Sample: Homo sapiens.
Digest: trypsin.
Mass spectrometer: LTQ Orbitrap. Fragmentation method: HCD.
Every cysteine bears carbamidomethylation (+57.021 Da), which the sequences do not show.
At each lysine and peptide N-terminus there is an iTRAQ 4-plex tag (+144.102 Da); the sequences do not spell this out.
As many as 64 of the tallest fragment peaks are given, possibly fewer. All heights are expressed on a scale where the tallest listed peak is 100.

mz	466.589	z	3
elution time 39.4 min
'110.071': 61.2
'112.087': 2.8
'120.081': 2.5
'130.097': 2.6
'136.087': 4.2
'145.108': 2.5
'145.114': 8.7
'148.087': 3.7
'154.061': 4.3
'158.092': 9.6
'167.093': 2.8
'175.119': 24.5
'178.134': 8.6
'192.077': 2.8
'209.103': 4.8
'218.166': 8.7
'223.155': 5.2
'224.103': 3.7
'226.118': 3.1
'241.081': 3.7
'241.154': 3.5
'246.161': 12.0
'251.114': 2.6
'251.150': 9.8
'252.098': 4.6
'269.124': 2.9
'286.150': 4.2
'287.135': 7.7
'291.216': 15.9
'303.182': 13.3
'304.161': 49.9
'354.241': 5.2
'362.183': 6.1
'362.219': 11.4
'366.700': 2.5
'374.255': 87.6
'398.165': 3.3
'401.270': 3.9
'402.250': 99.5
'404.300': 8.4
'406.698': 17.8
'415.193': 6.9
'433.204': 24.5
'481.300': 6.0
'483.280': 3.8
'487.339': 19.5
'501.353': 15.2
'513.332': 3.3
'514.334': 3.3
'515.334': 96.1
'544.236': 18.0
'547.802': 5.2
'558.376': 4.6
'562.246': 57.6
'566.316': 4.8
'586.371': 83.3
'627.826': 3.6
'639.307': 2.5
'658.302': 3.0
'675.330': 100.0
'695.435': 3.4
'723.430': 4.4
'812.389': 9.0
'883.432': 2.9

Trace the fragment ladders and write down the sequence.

The neutral mass calculated from the precursor m/z 466.589 and charge 3+ is 1396.745 Da.

Series: y; read from: C-terminus; start: water plus a proton (19.018):
y1 175.119: +156.101 = R
y2 304.161: +129.042 = E
y3 433.204: +129.043 = E
y4 562.246: +129.042 = E
y5 675.330: +113.084 = L/I
y6 812.389: +137.059 = H
y7 883.432: +71.043 = A
From the last y ion up to MH+: 514.32 = unidentified residues

We read the b series from the N-terminus, starting from a proton (1.007):
b1 246.161: +245.154 = T with the terminal +144.10
b2 303.182: +57.021 = G
b3 402.250: +99.068 = V
b4 515.334: +113.084 = L/I
b5 586.371: +71.037 = A
b6 723.430: +137.059 = H

Answer: the peptide is TGVLAHLEEER, with calculated mass 1396.743 Da. Caveat: nothing in these steps tells L from I.

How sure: very high, 99%
Interpreted peaks: 175.12 [y1+], 304.16 [y2+], 433.20 [y3+], 562.25 [y4+], 675.33 [y5+], 812.39 [y6+], 406.70 [y6++], 883.43 [y7+], 246.16 [b1+], 303.18 [b2+], 402.25 [b3+], 515.33 [b4+], 586.37 [b5+], 723.43 [b6+], 362.22 [b6++], 483.28 [b8++], 547.80 [b9++], 158.09 [y1-NH3+], 286.15 [y2-H2O+], 287.14 [y2-NH3+], 415.19 [y3-H2O+], 544.24 [y4-H2O+], 658.30 [y5-NH3+], 218.17 [a1+], 374.26 [a3+], 487.34 [a4+], 558.38 [a5+], 695.44 [a6+], 209.10 [internal-AH], 223.16 [internal-HL-CO], 251.15 [internal-HL], 110.07 [imm. H], 112.09 [imm. R-NH3], 145.11 [tag ion]